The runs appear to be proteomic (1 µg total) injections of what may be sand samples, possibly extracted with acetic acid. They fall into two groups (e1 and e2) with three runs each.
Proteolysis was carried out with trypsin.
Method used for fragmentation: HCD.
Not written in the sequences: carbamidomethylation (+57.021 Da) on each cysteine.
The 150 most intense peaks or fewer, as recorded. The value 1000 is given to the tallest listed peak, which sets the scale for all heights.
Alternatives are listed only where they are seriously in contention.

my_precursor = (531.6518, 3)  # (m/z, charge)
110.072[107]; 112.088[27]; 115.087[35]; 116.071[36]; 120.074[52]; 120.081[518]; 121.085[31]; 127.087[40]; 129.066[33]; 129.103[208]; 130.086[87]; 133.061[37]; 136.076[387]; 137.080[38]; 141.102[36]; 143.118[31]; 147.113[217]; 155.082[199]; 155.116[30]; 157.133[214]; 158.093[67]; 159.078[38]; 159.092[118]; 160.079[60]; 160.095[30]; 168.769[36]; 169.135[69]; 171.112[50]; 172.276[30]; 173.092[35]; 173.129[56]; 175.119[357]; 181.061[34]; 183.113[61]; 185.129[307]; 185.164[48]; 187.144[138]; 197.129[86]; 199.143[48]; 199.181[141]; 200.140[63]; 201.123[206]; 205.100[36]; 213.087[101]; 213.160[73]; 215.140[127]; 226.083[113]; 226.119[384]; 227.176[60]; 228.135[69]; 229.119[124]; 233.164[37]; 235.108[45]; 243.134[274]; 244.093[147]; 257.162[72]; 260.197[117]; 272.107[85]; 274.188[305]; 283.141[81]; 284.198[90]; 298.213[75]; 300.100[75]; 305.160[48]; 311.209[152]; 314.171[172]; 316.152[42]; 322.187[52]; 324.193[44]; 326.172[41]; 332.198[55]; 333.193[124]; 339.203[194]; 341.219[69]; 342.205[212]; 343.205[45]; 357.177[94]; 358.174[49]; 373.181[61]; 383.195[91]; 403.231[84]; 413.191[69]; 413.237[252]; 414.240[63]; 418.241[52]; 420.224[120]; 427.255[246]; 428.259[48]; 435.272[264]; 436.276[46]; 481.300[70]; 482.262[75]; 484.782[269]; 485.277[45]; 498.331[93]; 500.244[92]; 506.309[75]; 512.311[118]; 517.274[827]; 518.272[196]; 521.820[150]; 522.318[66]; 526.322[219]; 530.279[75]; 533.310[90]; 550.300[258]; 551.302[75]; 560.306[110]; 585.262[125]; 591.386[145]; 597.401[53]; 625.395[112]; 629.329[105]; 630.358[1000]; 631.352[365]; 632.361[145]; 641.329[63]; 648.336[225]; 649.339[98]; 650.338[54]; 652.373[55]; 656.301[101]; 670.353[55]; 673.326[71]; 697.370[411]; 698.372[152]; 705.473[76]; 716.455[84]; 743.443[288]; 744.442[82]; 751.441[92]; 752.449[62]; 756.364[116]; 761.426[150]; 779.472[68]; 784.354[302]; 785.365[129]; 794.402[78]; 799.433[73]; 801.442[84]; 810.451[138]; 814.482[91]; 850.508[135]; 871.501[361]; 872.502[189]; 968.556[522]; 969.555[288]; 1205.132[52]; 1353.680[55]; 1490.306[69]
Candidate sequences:
1) LALEVVPGAIINEVR - almost certain, 99%
PTMs: none
Theoretical neutral mass: 1591.9297 Da
Mass error: +2.4 ppm
Intensity explained: 41%
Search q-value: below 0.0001
Peaks accounted for:
- 112.088: R-NH3 immonium
- 157.133: a2
- 158.093: y1-NH3
- 175.119: y1
- 185.129: b2
- 226.119: internal PGA
- 257.162: y2-NH3
- 274.188: y2
- 298.213: b3
- 314.171: internal ALE
- 324.193: internal LEV-H2O
- 339.203: internal PGAI
- 341.219: internal IIN
- 342.205: internal LEV
- 343.205: internal LEV+i
- 357.177: internal INE
- 403.231: y3
- 413.237: internal ALEV
- 414.240: internal ALEV+i
- 427.255: b4
- 428.259: b4+i
- 484.782: y9²⁺
- 498.331: a5
- 500.244: y4-NH3
- 517.274: y4
- 526.322: b5
- 597.401: a6
- 625.395: b6
- 630.358: y5
- 743.443: y6
- 744.442: y6+i
- 779.472: b8
- 814.482: y7
- 850.508: b9
- 871.501: y8
- 872.502: y8+i
- 968.556: y9
- 969.555: y9+i
Probably mixed in: VPVGEFVAYAENAVK, charge 3, m/z 531.62; its peaks: y1 147.113, b2 197.129, b5 482.262, y5 560.306, b6 629.329, y7 794.402, b8 799.433